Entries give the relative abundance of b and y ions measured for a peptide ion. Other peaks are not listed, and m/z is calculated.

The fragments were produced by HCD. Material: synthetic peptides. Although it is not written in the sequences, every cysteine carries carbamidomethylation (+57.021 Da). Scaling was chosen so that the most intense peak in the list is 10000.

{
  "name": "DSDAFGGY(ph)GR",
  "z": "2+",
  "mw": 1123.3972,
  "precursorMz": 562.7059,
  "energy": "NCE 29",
  "msms": [[175.119, 100, "y1"], [203.066, 800, "b2"], [232.140, 200, "y2"], [318.093, 3799, "b3"], [368.644, 700, "y6 2+"], [389.130, 2100, "b4"], [475.170, 200, "y3"], [532.192, 1400, "y4"], [536.199, 300, "b5"], [589.213, 10000, "y5"], [736.281, 6401, "y6"], [807.319, 1600, "y7"], [922.345, 800, "y8"]]
}

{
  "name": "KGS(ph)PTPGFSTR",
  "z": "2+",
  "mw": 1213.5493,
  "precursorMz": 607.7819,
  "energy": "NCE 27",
  "msms": [[175.119, 700, "y1"], [186.124, 1700, "b2"], [276.167, 300, "y2"], [353.122, 3101, "b3"], [363.199, 400, "y3"], [431.725, 300, "y8 2+"], [551.223, 500, "b5"], [664.341, 4800, "y6"], [765.389, 300, "y7"], [862.442, 10000, "y8"], [1029.440, 300, "y9"], [1086.462, 900, "y10"]]
}

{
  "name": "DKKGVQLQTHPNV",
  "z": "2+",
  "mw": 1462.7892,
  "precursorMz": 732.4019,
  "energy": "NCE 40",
  "msms": [[118.086, 300, "y1"], [232.129, 3999, "y2"], [244.129, 1899, "b2"], [329.182, 10000, "y3"], [372.224, 700, "b3"], [429.246, 1100, "b4"], [466.241, 1400, "y4"], [518.283, 100, "y9 2+"], [528.314, 600, "b5"], [567.289, 700, "y5"], [568.315, 200, "b10 2+"], [610.841, 200, "y11 2+"], [616.841, 100, "b11 2+"], [656.373, 400, "b6"], [695.347, 300, "y6"], [769.457, 400, "b7"], [808.431, 600, "y7"], [897.515, 200, "b8"], [936.490, 400, "y8"], [998.563, 200, "b9"], [1035.558, 200, "y9"], [1092.580, 1000, "y10"], [1135.622, 500, "b10"], [1220.675, 300, "y11"]]
}

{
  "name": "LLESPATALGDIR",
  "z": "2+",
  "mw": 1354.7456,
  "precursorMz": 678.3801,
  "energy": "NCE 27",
  "msms": [[175.119, 300, "y1"], [227.175, 6699, "b2"], [288.203, 3101, "y2"], [356.218, 2300, "b3"], [403.230, 200, "y3"], [443.250, 2100, "b4"], [457.259, 3601, "y9 2+"], [460.251, 1700, "y4"], [500.775, 1600, "y10 2+"], [540.303, 200, "b5"], [565.296, 400, "y11 2+"], [573.336, 1300, "y5"], [611.340, 300, "b6"], [621.838, 300, "y12 2+"], [644.373, 1500, "y6"], [712.388, 200, "b7"], [745.420, 1300, "y7"], [783.425, 300, "b8"], [816.457, 1000, "y8"], [896.509, 300, "b9"], [913.510, 10000, "y9"], [1000.542, 4600, "y10"], [1068.557, 200, "b11"], [1129.585, 5098, "y11"], [1242.669, 300, "y12"]]
}

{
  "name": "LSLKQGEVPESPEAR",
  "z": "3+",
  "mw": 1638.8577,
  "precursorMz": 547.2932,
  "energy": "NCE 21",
  "msms": [[201.123, 200, "b2"], [236.629, 100, "y4 2+"], [246.156, 100, "y2"], [280.145, 100, "y5 2+"], [378.716, 600, "b7 2+"], [393.193, 10000, "y7 2+"], [428.250, 1000, "b8 2+"], [442.727, 400, "y8 2+"], [472.251, 500, "y4"], [476.777, 200, "b9 2+"], [541.298, 500, "b10 2+"], [559.283, 700, "y5"], [584.814, 200, "b11 2+"], [688.326, 500, "y6"], [720.378, 300, "y13 2+"], [756.425, 1600, "b7"], [763.894, 200, "y14 2+"], [785.379, 3000, "y7"], [855.493, 3000, "b8"]]
}

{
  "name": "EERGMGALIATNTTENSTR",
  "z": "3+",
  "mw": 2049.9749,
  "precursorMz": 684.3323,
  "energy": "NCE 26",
  "msms": [[175.119, 454, "y1"], [422.703, 2273, "b8 2+"], [477.242, 1364, "y4"], [479.245, 2727, "b9 2+"], [512.239, 454, "y9 2+"], [514.763, 2273, "b10 2+"], [565.287, 1364, "b11 2+"], [606.284, 2273, "y5"], [672.832, 1364, "b13 2+"], [707.332, 4092, "y6"], [731.314, 1818, "b7"], [808.380, 3181, "y7"], [844.398, 10000, "b8"], [922.422, 4546, "y8"], [957.482, 4546, "b9"], [1023.470, 3635, "y9"], [1028.519, 3181, "b10"], [1094.507, 2273, "y10"]]
}

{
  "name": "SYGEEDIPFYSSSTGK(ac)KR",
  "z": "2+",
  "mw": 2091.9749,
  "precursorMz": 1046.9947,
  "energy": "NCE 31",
  "msms": [[175.119, 200, "y1"], [251.103, 400, "b2"], [308.124, 300, "b3"], [437.167, 500, "b4"], [530.341, 100, "y4"], [566.209, 100, "b5"], [650.338, 1000, "y11 2+"], [681.236, 1100, "b6"], [706.880, 400, "y12 2+"], [794.320, 400, "b7"], [805.453, 500, "y7"], [892.485, 1300, "y8"], [921.947, 100, "y16 2+"], [1055.548, 800, "y9"], [1202.616, 500, "y10"], [1299.669, 10000, "y11"], [1412.753, 500, "y12"]]
}